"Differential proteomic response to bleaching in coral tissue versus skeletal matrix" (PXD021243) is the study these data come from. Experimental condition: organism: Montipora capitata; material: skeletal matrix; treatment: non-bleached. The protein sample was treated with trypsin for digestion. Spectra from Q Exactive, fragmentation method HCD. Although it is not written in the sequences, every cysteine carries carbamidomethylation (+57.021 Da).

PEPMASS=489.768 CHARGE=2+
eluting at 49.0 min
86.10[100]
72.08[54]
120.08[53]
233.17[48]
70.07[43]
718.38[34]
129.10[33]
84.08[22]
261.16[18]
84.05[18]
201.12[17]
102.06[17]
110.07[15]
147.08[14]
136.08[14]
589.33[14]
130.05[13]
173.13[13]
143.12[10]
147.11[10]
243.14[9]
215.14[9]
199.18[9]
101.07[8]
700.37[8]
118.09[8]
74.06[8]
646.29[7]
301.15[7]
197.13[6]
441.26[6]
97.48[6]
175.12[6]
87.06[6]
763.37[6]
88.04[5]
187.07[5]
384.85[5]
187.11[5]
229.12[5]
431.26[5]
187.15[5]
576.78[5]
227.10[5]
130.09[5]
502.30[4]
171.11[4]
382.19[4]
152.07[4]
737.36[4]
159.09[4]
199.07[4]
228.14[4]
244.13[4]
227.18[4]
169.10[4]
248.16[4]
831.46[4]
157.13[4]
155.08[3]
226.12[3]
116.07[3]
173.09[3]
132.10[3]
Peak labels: 86.10 -> imm L/I; 120.08 -> imm F; 233.17 -> a2+; 718.38 -> b7+; 129.10 -> y1-H2O+; 84.08 -> imm K-NH3; 261.16 -> b2+; 84.05 -> imm E-H2O; 102.06 -> imm E; 589.33 -> y6+; 143.12 -> GI-CO internal; 147.11 -> y1+; 243.14 -> y5-NH3++; 700.37 -> b7-H2O+; 87.06 -> imm N; 431.26 -> y4+; 130.09 -> y1-NH3+; 502.30 -> y5+; 171.11 -> GI internal; 228.14 -> IN internal; 244.13 -> y2-NH3+; 831.46 -> y8+
Top hit: FLESAGINK
Assignment confidence: very strong
Modified residues: none
Intensity explained: 54%
Order taken from the database: G6-I7